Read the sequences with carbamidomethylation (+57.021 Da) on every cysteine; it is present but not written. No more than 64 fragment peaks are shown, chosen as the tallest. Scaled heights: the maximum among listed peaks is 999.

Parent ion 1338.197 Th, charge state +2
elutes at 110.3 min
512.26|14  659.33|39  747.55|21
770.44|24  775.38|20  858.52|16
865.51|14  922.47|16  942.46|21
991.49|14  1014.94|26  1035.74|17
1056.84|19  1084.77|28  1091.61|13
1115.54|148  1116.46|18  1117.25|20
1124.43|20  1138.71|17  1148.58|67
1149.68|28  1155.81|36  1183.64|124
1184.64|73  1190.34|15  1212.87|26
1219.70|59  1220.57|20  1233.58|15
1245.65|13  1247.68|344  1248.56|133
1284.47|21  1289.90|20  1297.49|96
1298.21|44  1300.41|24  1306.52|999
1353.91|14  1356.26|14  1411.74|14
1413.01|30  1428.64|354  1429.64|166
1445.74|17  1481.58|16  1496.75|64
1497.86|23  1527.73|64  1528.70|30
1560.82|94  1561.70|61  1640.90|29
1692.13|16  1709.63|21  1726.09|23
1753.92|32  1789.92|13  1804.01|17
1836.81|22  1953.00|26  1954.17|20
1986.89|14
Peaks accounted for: 512.26 y4; 659.33 y5; 1115.54 y9; 1428.64 y12; 1527.73 y13; 1640.90 y14; 1753.92 y15; 775.38 b6; 922.47 b7; 1148.58 b9; 1247.68 b10; 1445.74 b12; 1560.82 b13; 1789.92 b15; 747.55 a6; 1219.70 a10; 1116.46 y9 M+1; 1149.68 b9 M+1; 1248.56 b10 M+1; 1429.64 y12 M+1; 1528.70 y13 M+1; 1561.70 b13 M+1
Sequences that fit:
1) FNRPFLM[Oxidation]IIVPTDTQNIFFMSK, 99%
Intensity explained: 46%
Backbone bonds with an ion: 10 of 21
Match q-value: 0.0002
Species: Homo sapiens
Order taken from the database: F1-L6, P11-T12, T14-Q15, N16-I17, F19-K22

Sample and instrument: Species: Homo sapiens. Sample details: material: blood plasma, immunodepleted of 14 abundant proteins. Protein digestion was performed with trypsin. MS instrument: LTQ Orbitrap Elite | fragmentation: CID. Fragment m/z values are accurate only to about 0.5.